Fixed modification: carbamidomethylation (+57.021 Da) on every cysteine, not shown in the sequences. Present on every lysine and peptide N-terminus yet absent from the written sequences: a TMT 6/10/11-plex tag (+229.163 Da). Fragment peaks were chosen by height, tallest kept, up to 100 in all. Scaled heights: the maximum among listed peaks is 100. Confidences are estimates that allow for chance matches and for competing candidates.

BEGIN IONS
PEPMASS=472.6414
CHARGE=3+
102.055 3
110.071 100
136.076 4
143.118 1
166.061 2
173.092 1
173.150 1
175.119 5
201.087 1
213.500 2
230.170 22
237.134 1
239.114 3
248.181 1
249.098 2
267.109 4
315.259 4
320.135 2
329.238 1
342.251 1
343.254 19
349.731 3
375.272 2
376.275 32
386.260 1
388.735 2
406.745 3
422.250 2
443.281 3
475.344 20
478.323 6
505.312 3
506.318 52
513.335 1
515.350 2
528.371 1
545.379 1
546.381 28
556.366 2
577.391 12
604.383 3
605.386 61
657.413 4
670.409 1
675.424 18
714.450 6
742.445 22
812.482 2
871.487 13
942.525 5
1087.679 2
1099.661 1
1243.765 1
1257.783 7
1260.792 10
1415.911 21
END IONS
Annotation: y1 (175.119) | intact tag (230.170) | b1 (329.238) | b2 (443.281) | y2-17 (515.350) | a3 (528.371) | b3 (556.366) | b4 (670.409) | y7 (1087.679) | parent (1415.911)
Sequences that fit:
* VNLNTIKR (prob. 90%)
Modifications: only the fixed ones
Monoisotopic mass: 1414.9026 Da
Error: -0.1 ppm
Cleavages seen: 5 of 7
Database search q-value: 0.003
Protein match: Suppressor of SWI4 1 homolog (PPAN, Q9NQ55)
Protein's organism: Homo sapiens
Precursor neutral mass: 1414.902 Da
Order not shown by the fragments: T5-K7

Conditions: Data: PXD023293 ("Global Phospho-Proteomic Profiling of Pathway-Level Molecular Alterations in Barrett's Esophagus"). The sample originates from Homo sapiens. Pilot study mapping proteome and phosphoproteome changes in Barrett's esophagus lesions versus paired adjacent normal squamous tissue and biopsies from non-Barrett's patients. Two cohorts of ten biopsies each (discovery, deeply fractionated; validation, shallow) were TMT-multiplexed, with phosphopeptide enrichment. The sample: material: esophageal biopsy; multiplexed: Barrett's esophagus, paired adjacent normal and non-Barrett's control biopsies. The protein sample was treated with trypsin for digestion. Which instrument? Q Exactive HF-X. The software merged each recognised isotope cluster into one peak at charge 1.